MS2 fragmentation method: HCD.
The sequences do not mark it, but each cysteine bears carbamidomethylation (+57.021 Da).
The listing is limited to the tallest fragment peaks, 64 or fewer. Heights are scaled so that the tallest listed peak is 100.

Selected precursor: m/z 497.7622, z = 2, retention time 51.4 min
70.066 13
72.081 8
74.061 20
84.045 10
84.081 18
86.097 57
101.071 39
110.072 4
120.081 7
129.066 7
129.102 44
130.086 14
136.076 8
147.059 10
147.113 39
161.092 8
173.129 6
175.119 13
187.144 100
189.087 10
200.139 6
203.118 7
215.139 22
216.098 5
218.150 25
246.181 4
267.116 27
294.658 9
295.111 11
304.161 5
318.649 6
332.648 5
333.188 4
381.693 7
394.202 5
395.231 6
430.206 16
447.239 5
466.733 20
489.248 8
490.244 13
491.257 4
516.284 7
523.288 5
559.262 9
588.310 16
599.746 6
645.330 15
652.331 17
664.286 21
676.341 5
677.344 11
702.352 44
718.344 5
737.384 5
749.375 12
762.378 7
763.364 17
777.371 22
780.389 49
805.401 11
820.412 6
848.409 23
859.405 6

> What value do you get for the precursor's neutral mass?
Evaluating 2 × (m/z − 1.00728) gives 993.510 Da.

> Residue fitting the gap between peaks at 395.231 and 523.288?
The peaks are 128.057 apart, matching glutamine (Q) with residue mass 128.059.

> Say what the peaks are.
147.113 -> y1 +K, 395.231 -> y3 +TF, 523.288 -> y4 +Q, 652.331 -> y5 +Q[Deamidated], 780.389 -> y6 +Q, 447.239 -> y7++ +L, 215.139 -> b2 +TL, 848.409 -> b7, 129.102 -> y1-H2O, 130.086 -> y1-NH3, 762.378 -> y6-H2O, 763.364 -> y6-NH3, 381.693 -> y6-H2O++, 74.061 -> a1, 187.144 -> a2, 489.248 -> precursor-NH3++, 84.045 -> immonium Q-NH3, 84.081 -> immonium K-NH3, 86.097 -> immonium L/I, 101.071 -> immonium Q, 120.081 -> immonium F

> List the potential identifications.
TLQQ[Deamidated]QTFK (strong)

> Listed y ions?
y1, y3, y4, y5, y6 and y7.

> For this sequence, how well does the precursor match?
Calculation gives m/z 497.7638, hence an error of -3.3 ppm.

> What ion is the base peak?
m/z 187.144 is assigned as a2, that is, the first 2 residues (TL), charge 1+, minus CO.